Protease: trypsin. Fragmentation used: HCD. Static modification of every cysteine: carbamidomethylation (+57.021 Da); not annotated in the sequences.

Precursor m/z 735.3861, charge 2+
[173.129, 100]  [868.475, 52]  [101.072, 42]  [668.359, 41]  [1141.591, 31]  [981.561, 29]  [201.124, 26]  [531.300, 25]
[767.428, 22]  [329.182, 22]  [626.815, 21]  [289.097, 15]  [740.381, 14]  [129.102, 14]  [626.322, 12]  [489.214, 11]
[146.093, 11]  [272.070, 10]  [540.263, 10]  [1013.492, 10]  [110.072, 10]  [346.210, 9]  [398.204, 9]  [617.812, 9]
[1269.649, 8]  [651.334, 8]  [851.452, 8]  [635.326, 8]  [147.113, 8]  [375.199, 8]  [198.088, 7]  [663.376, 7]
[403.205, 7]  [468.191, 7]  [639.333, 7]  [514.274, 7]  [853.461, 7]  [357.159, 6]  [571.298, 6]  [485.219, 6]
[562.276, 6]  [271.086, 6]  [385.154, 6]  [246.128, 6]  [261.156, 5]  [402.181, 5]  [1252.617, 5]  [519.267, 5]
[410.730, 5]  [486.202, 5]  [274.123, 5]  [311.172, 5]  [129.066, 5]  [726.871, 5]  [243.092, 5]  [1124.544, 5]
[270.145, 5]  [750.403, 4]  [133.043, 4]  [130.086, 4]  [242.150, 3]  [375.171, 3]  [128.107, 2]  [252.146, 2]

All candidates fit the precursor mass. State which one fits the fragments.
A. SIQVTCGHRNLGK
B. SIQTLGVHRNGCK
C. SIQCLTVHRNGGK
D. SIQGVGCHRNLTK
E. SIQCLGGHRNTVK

The peptide is SIQCLTVHRNGGK (C).

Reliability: 99%
Marked peaks: 101.072 Imm-Q | 110.072 Imm-H | 129.102 y(1)-H2O | 130.086 y(1)-NH3 | 133.043 Imm-C(cam) | 147.113 y(1) | 173.129 a(2) | 201.124 b(2) | 242.150 IQ internal | 246.128 CL-CO internal | 261.156 y(3) | 274.123 CL internal | 289.097 QC internal | 311.172 b(3)-H2O | 329.182 b(3) | 357.159 CLT-H2O internal | 375.171 CLT internal | 375.199 y(4) | 402.181 IQC internal | 489.214 b(4) | 514.274 y(5)-NH3 | 531.300 y(5) | 571.298 y(10)++ | 626.322 y(11)-H2O++ | 626.815 y(11)-NH3++ | 635.326 y(11)++ | 651.334 y(6)-NH3 | 668.359 y(6) | 726.871 parent-NH3++ | 750.403 y(7)-NH3 | 767.428 y(7) | 851.452 y(8)-NH3 | 868.475 y(8) | 981.561 y(9) | 1141.591 y(10) | 1252.617 y(11)-NH3 | 1269.649 y(11)